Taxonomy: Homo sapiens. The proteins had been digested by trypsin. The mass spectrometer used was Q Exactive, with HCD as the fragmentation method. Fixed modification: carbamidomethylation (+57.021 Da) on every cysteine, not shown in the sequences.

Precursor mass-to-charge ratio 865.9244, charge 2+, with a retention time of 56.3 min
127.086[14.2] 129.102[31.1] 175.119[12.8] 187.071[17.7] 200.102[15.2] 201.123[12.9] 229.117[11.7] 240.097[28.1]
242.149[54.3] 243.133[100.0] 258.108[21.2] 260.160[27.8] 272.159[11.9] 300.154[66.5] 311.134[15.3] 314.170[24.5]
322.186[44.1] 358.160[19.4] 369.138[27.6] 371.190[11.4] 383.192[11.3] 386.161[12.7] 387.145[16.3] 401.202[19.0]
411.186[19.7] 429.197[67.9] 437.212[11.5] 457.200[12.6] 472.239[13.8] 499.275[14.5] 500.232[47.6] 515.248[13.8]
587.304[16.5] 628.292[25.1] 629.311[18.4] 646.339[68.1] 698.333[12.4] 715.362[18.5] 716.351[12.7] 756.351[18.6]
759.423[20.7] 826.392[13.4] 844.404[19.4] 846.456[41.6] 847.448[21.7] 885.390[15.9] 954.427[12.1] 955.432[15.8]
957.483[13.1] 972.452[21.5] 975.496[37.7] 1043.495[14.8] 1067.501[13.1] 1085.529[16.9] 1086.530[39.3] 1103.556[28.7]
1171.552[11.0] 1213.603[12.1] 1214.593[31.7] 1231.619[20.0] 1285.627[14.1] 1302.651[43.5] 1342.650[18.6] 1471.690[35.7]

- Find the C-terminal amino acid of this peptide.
  Leucine or isoleucine, L/I.

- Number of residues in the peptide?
  15 amino acid residues.

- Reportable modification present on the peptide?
  No reportable modification.

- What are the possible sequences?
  {"ADLEAQQESLKEEQL": "99%"}

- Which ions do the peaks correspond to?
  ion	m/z
y2-NH3	243.133
y5	646.339
b4	429.197
b3	300.154
y2-H2O	242.149
b5	500.232
y11	1302.651
y7	846.456
y9-NH3	1086.530
y8	975.496
b13	1471.690
y10-NH3	1214.593
y9	1103.556
int. QE-H2O	240.097
y2	260.160
b6	628.292
int. LEA	314.170
int. QE	258.108
y6	759.423
y10	1231.619
b4-H2O	411.186
int. DLE	358.160
a4	401.202
b7	756.351
b12	1342.650
y5-NH3	629.311
b2	187.071
b8	885.390
int. AQ	200.102
y11-NH3	1285.627
int. KEEQ	515.248
a5	472.239
y8-H2O	957.483
b10-H2O	1067.501
int. SL	201.123
y12^2	716.351
int. EAQQ	457.200
b11	1213.603
a3	272.159
int. DL	229.117
y3-H2O	371.190

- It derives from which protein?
  Keratin, type I cuticular Ha7 (KRT37, O76014), residues 222 to 236 (other genes whose proteins hold it: 1).

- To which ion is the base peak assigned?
  The identity of the m/z 243.133 peak is y2-NH3: the last 2 residues (QL), charge 1+ after loss of ammonia.

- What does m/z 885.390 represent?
  The ion observed at m/z 885.390 is b8. It represents the first 8 residues (ADLEAQQE), charge 1+.